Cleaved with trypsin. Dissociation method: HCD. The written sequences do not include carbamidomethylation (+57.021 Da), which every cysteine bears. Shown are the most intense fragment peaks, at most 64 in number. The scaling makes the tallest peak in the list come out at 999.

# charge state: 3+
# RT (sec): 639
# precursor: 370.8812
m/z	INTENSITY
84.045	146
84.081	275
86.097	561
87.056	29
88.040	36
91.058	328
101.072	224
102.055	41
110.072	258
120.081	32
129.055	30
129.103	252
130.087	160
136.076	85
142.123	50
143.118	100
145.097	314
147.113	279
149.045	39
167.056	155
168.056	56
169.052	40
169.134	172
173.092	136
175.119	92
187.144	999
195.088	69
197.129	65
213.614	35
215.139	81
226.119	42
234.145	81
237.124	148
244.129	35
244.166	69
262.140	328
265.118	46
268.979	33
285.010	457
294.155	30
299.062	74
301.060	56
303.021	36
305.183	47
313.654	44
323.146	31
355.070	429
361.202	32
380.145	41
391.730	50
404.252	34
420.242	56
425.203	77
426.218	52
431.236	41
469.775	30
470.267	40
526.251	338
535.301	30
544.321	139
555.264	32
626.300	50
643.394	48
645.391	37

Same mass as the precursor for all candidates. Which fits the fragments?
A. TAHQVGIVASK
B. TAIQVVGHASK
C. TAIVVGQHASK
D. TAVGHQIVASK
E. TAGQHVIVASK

D, TAVGHQIVASK.

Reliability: near certain
Peak labels:
  84.045 imm(Q-17)
  84.081 imm(K-17)
  86.097 imm(L/I)
  101.072 imm(Q)
  110.072 imm(H)
  129.103 y1-18
  130.087 y1-17
  145.097 a2
  147.113 y1
  173.092 b2
  234.145 y2
  244.166 a3
  294.155 int. VGH
  305.183 y3
  323.146 int. GHQ
  391.730 y7^2
  404.252 y4
  420.242 y8^2
  469.775 y9^2
  645.391 y6